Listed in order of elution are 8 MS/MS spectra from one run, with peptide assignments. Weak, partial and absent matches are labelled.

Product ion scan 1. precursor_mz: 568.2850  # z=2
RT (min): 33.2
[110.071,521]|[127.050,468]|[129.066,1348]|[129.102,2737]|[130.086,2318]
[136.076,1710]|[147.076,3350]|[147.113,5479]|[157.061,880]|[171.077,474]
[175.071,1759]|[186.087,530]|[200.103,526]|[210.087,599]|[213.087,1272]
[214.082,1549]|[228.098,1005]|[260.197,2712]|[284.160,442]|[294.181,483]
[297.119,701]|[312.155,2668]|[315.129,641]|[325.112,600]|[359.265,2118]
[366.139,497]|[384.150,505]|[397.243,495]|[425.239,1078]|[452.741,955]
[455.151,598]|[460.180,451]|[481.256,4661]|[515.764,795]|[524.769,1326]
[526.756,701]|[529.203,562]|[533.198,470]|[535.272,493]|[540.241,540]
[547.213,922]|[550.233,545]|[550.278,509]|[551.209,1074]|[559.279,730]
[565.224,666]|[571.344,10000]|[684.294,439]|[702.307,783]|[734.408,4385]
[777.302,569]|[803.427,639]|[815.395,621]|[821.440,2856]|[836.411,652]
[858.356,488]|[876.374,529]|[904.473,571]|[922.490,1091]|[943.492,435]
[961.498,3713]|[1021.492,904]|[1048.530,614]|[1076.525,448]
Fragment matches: 571.344 -> y5, 147.113 -> y1, 481.256 -> y9²⁺, 734.408 -> y6, 961.498 -> y9, 147.076 -> a2, 821.440 -> y7, 129.102 -> y1-H2O, 260.197 -> y2, 312.155 -> PDV internal, 130.086 -> y1-NH3, 359.265 -> y3, 175.071 -> b2, 136.076 -> immonium Y, 214.082 -> b3-H2O, 524.769 -> y10²⁺, 213.087 -> PD internal, 425.239 -> PDVL internal, 228.098 -> SGT[Dehydrated] internal, 452.741 -> y8²⁺, 547.213 -> b6-H2O, 157.061 -> b2-H2O, 515.764 -> y10-H2O²⁺, 559.279 -> precursor-H2O²⁺, 297.119 -> b4-H2O, 565.224 -> b6, 315.129 -> b4, 803.427 -> y7-H2O, 1048.530 -> y10, 210.087 -> SGT[Dehydrated]-H2O internal, 904.473 -> y8, 777.302 -> b8, 876.374 -> b9, 384.150 -> b5-H2O, 858.356 -> b9-H2O, 171.077 -> T[Dehydrated]S internal, 943.492 -> y9-H2O
Top candidate: SSGT[Dehydrated]SYPDVLK
Match confidence: strong

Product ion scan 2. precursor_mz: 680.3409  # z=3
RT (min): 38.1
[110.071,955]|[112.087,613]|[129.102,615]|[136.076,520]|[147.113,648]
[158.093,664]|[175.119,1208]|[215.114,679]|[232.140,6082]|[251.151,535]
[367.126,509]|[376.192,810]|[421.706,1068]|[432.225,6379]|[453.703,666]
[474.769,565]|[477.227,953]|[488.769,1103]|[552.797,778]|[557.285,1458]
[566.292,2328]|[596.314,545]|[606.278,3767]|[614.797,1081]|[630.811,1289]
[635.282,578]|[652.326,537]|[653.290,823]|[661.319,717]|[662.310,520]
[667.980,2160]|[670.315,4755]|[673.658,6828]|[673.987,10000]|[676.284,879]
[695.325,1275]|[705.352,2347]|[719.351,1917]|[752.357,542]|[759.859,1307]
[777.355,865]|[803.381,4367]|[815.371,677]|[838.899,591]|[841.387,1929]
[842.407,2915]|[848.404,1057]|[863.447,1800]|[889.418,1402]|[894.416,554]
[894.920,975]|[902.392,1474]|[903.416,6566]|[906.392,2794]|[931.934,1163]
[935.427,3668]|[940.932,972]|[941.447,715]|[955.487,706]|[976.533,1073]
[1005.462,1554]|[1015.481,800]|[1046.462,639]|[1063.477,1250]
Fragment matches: 432.225 -> b7²⁺, 606.278 -> y5, 935.427 -> y8, 719.351 -> y6, 863.447 -> b7, 1063.477 -> y9, 175.119 -> y1, 488.769 -> b8²⁺, 976.533 -> b8, 848.404 -> y7, 894.920 -> y15²⁺, 110.071 -> immonium H, 477.227 -> y4, 552.797 -> b9²⁺, 158.093 -> y1-NH3, 1046.462 -> y9-NH3, 112.087 -> immonium R-NH3, 596.314 -> b10²⁺, 652.326 -> b11-NH3²⁺, 251.151 -> b2
Top candidate: LHRVNQDLQSELEAQCR
Match confidence: very strong

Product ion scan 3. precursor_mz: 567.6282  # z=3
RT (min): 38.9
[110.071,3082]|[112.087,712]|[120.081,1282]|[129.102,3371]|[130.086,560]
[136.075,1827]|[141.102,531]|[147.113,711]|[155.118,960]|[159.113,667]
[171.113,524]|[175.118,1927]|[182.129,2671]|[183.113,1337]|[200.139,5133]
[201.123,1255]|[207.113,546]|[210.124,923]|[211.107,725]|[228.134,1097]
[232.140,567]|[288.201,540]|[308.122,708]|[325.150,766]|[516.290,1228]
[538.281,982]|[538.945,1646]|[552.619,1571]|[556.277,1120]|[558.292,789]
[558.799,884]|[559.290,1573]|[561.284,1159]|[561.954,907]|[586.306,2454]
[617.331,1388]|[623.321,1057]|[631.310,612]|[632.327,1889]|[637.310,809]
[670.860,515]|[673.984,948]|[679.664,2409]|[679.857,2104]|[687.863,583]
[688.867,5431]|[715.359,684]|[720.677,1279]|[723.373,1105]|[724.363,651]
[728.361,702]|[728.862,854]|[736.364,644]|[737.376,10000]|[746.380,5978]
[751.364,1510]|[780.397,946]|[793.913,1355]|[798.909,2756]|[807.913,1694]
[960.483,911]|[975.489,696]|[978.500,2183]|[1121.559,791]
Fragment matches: -
Top candidate: no peptide assigned

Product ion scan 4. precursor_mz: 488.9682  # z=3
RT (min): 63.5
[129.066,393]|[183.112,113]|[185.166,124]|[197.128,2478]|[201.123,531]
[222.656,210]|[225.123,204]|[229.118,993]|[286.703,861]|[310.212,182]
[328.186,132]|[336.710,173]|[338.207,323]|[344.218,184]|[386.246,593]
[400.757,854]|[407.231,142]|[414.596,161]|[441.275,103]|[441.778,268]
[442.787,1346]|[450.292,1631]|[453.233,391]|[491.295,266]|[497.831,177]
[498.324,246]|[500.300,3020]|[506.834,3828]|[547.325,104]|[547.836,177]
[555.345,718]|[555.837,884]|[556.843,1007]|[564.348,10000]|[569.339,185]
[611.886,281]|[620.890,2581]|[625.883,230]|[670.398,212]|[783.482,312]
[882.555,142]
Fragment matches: 564.348 -> y9²⁺, 506.834 -> y8²⁺, 620.890 -> y10²⁺, 197.128 -> a2, 450.292 -> y7²⁺, 229.118 -> ID internal, 555.837 -> y9-NH3²⁺, 286.703 -> y4²⁺, 400.757 -> y6²⁺, 555.345 -> y9-H2O²⁺, 201.123 -> ID-CO internal, 453.233 -> b4, 338.207 -> b3, 783.482 -> y6-NH3, 611.886 -> y10-H2O²⁺, 441.778 -> y7-NH3²⁺, 498.324 -> y8-NH3²⁺, 670.398 -> y5-NH3, 225.123 -> b2, 344.218 -> y5²⁺, 310.212 -> a3, 497.831 -> y8-H2O²⁺, 882.555 -> y7-NH3, 328.186 -> DLV internal
Top candidate: [Glu->pyro-Glu]-EIIDLVLDRIRK
Match confidence: moderate

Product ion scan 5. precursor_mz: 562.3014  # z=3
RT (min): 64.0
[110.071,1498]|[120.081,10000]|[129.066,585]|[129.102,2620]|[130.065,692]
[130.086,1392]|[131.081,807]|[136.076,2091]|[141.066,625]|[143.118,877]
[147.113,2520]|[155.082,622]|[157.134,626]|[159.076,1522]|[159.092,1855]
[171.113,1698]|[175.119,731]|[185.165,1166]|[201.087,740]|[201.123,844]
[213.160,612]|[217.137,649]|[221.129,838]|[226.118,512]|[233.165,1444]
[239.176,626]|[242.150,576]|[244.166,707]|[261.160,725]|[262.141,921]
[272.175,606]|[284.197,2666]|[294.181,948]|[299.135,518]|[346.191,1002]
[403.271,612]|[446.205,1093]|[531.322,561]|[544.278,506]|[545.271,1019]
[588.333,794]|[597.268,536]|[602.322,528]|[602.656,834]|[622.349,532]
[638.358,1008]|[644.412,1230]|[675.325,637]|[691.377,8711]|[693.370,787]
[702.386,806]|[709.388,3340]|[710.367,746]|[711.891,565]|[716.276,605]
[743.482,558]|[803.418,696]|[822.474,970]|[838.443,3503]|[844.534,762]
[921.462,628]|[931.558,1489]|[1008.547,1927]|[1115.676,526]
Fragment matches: 120.081 -> immonium F, 129.102 -> y1-H2O, 147.113 -> y1, 159.076 -> b2, 931.558 -> y8, 130.086 -> y1-NH3, 644.412 -> y5, 638.358 -> y11²⁺, 131.081 -> a2, 141.066 -> b2-H2O, 711.891 -> y12²⁺, 531.322 -> y4, 743.482 -> y6, 1115.676 -> y10
Top candidate: TGTFC[Carbamidomethyl]ALSTVLERVK via the M+3 peak
Match confidence: strong

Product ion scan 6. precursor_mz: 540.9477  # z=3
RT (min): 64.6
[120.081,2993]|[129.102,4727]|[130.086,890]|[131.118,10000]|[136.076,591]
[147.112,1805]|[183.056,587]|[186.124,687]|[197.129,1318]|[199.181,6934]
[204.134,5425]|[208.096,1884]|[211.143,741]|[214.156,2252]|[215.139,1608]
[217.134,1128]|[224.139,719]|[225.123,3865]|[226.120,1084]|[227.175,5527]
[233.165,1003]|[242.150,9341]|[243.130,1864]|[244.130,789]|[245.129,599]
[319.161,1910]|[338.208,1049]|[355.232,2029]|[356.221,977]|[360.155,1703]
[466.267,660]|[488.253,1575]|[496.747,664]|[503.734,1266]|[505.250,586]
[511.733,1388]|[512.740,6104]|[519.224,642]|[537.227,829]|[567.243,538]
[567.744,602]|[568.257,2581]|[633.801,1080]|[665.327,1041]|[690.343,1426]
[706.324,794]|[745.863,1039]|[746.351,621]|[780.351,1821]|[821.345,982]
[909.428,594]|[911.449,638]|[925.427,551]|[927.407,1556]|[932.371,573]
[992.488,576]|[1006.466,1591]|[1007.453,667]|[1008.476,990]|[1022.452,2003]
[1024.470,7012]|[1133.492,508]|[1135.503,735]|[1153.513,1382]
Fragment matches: 242.150 -> b2, 1024.470 -> y8, 199.181 -> LL-CO internal, 512.740 -> y8²⁺, 227.175 -> LL internal, 204.134 -> y2, 129.102 -> y1-H2O, 225.123 -> b2-NH3, 120.081 -> immonium F, 568.257 -> y9-H2O²⁺, 214.156 -> a2, 355.232 -> b3, 319.161 -> y3, 780.351 -> y6, 147.112 -> y1, 360.155 -> PFD internal, 1006.466 -> y8-H2O, 690.343 -> y11²⁺, 1153.513 -> y9, 503.734 -> y8-H2O²⁺, 217.134 -> PF-CO internal, 633.801 -> y10²⁺, 338.208 -> b3-NH3, 665.327 -> y5, 745.863 -> y12-NH3²⁺, 821.345 -> PFDKW[Dioxidation]D internal, 130.086 -> y1-NH3, 537.227 -> y4, 244.130 -> DK internal, 1135.503 -> y9-H2O, 224.139 -> b2-H2O, 186.124 -> y2-H2O, 1007.453 -> y8-NH3, 519.224 -> y4-H2O, 245.129 -> PF internal
Top candidate: LQLLEPFDKW[Dioxidation]DGK
Match confidence: strong

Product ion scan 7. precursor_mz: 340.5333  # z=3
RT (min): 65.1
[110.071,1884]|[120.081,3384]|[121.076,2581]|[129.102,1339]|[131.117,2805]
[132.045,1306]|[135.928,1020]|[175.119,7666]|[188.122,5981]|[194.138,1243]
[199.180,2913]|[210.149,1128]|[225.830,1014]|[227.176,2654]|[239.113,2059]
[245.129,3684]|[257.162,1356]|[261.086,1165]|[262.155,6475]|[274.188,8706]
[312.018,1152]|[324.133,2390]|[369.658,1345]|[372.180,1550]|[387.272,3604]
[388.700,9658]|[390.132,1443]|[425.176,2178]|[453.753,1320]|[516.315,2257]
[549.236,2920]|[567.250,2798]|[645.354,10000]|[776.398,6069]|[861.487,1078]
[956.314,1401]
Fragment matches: 645.354 -> y5, 274.188 -> y2, 175.119 -> y1, 387.272 -> y3, 120.081 -> immonium F, 199.180 -> a2, 227.176 -> b2, 516.315 -> y4, 372.180 -> EEL internal, 257.162 -> y2-NH3, 194.138 -> y3²⁺
Top candidate: LLFEELVR via the M+1 peak
Match confidence: strong

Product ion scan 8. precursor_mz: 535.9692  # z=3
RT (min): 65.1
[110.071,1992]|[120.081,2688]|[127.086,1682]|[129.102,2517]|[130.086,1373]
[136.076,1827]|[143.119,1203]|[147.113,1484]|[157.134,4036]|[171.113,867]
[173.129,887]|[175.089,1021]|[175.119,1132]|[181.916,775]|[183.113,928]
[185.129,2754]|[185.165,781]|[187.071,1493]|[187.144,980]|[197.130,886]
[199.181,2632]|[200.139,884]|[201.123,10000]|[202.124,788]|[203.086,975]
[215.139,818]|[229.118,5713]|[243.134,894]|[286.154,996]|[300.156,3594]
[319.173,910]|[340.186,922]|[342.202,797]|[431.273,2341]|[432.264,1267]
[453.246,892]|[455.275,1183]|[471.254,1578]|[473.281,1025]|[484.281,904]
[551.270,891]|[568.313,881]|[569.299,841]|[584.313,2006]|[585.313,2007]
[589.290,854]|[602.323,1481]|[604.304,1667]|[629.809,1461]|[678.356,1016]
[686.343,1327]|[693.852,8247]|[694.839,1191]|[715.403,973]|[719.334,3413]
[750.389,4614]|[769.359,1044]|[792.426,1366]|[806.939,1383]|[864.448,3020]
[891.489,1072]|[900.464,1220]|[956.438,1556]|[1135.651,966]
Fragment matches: 157.134 -> a2, 185.129 -> b2, 584.313 -> y5-H2O, 471.254 -> b5, 602.323 -> y5, 792.426 -> b8, 455.275 -> y4-H2O, 175.119 -> y1, 891.489 -> b9, 473.281 -> y4, 286.154 -> y2-NH3, 715.403 -> y6, 1135.651 -> y10, 453.246 -> b5-H2O, 568.313 -> b6
Top candidate: LAGTQPLE[Dehydrated]VLEAVQR
Match confidence: strong

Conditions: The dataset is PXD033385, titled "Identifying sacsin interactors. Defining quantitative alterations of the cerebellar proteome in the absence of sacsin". The study's record names Homo sapiens and Mus musculus. The peptides result from digestion with trypsin. The fragments were produced by HCD.